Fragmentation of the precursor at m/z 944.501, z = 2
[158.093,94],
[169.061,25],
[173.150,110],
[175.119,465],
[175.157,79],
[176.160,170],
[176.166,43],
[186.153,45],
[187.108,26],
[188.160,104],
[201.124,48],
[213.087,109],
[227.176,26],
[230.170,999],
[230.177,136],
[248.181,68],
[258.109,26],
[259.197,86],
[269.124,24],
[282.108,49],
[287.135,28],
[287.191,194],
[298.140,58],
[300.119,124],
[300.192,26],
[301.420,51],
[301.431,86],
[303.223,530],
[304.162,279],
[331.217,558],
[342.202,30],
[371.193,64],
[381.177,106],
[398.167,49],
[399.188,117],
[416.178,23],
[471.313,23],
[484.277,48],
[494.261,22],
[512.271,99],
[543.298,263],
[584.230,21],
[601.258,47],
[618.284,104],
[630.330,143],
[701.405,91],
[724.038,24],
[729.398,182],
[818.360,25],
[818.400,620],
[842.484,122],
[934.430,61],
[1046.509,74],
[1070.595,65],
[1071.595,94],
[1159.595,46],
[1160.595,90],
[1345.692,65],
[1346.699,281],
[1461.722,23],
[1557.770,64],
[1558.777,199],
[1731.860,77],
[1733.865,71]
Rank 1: (tmt)-TPDSVIIDSLGQEER - 0.99
Elemental formula: C77[13C]4H135N20[15N]O30
Monoisotopic mass: 1886.9788 Da
Explained intensity: 68%
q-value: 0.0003
Protein match: Phospholipid-transporting ATPase IA (Atp8a1, P70704)
Location: 526-540
Neutral mass: 1886.987 Da
Residues whose order the peaks leave open: P2-D3, I7-D8, S9-L10, G11-E13
Fragment annotation:
* 158.093 = y1-NH3
* 175.119 = y1
* 187.108 = int SV
* 201.124 = int SL
* 213.087 = int PD
* 227.176 = int II
* 230.170 = tag ion
* 258.109 = int QE
* 282.108 = int PDS-H2O
* 287.135 = y2-NH3
* 300.119 = int PDS
* 300.192 = int SVI
* 303.223 = a1
* 304.162 = y2
* 331.217 = b1
* 342.202 = int IID
* 399.188 = int PDSV
* 416.178 = y3-NH3
* 512.271 = int PDSVI
* 543.298 = b3
* 601.258 = y5-NH3
* 618.284 = y5
* 630.330 = b4
* 701.405 = a5
* 729.398 = b5
* 818.400 = y7
* 842.484 = b6
* 1046.509 = y9
* 1070.595 = b8
* 1159.595 = y10
* 1345.692 = y12
* 1557.770 = y14

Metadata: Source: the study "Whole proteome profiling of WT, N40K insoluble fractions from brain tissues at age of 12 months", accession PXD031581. The biological material was derived from Mus musculus. Sample conditions: run type: fraction series; material: hippocampus; time: 12 months of age; extract: RIPA-insoluble fraction (8 M urea, 2% SDS); tmt mix: wild type and N40K transgenic; fraction: 32. The digesting enzyme was trypsin. The measurements used Q Exactive HF as the mass spectrometer and HCD for fragmentation.